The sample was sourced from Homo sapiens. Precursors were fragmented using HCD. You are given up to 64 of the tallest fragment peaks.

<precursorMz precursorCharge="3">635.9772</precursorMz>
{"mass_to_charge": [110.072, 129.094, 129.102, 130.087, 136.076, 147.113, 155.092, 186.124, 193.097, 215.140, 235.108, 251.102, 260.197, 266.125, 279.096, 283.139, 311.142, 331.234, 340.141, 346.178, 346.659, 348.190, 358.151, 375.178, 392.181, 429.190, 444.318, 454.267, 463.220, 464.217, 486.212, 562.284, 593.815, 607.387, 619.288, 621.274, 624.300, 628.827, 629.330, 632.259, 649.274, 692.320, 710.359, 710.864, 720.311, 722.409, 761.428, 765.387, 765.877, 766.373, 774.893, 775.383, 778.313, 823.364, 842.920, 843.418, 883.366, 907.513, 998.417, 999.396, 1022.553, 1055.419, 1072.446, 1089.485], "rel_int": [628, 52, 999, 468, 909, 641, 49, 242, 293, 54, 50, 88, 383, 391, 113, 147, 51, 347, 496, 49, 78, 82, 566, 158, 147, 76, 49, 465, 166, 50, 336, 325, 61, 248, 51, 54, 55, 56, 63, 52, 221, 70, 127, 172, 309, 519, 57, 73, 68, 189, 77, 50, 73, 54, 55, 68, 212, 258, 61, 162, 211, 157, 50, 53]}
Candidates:
1) GYHQYAYDGKDYIALK at M+1, 90%
Modifications: none | Elemental formula: C89H125N21O26 | Intensity explained: 87% | Bonds covered: 14 of 15 | Precursor neutral mass: 1904.910 Da (M+1 peak) | Stretches of unproven order: G1-Y2
Fragment annotation:
110.07	immonium H
129.10	y1-H2O
130.09	y1-NH3
136.08	immonium Y
147.11	y1
186.12	int. GK
193.10	a2
235.11	int. YA
251.10	int. YD-CO
260.20	y2
266.13	int. HQ
279.10	int. YD
331.23	y3
340.14	b3-H2O
348.19	int. YIA
358.15	b3
392.18	int. DYI
429.19	int. YHQ
444.32	y4
454.27	y8++
463.22	int. DYIA
464.22	int. YDGK
486.21	b4
562.28	y14+++
607.39	y5
621.27	a5
628.83	y11++
629.33	y11++ iso1
649.27	b5
692.32	a6
710.36	y12++
710.86	y12++ iso1
720.31	b6
722.41	y6
765.39	y13-H2O++
765.88	y13-NH3++
766.37	y13-NH3++ iso1
823.36	b14++
842.92	y14++
843.42	y14++ iso1
883.37	b7
1022.55	y9
1055.42	b9